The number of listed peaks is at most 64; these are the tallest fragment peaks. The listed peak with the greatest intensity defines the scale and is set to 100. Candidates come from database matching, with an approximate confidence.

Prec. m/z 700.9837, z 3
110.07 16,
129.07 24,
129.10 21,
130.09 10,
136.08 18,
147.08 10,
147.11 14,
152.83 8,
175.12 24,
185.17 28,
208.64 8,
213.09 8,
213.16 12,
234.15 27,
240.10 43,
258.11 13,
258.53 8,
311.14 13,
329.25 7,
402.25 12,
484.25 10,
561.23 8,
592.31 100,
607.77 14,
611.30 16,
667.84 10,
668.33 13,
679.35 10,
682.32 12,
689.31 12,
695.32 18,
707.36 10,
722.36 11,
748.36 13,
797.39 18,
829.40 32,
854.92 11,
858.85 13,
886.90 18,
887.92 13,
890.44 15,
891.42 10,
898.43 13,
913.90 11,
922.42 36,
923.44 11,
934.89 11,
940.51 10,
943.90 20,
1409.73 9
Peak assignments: 147.11 is y1+ | 234.15 is y2+ | 611.30 is y10++ | 667.84 is y11++ | 829.40 is y13++ | 886.90 is y14++ | 922.42 is y15++ | 258.11 is b2+ | 129.10 is y1-H2O+ | 130.09 is y1-NH3+ | 797.39 is y13-CH4SO++ | 913.90 is y15-NH3++ | 240.10 is b2-H2O+ | 311.14 is b3-H2O+ | 695.32 is prec-NH3+++ | 110.07 is imm H | 136.08 is imm Y
Match: EQADYC(cam)LSHM(ox)KPYLDSK
Probability correct: 0.99
PTMs: carbamidomethylation on C6 and oxidation on M10 | Elemental formula: C90H137N23O31S2 | Bond coverage: 7 of 16

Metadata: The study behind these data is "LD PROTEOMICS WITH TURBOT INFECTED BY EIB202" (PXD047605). The material is from Scophthalmus maximus. Digestion was done with trypsin. MS2 spectra: HCD, acquired on Q Exactive HF.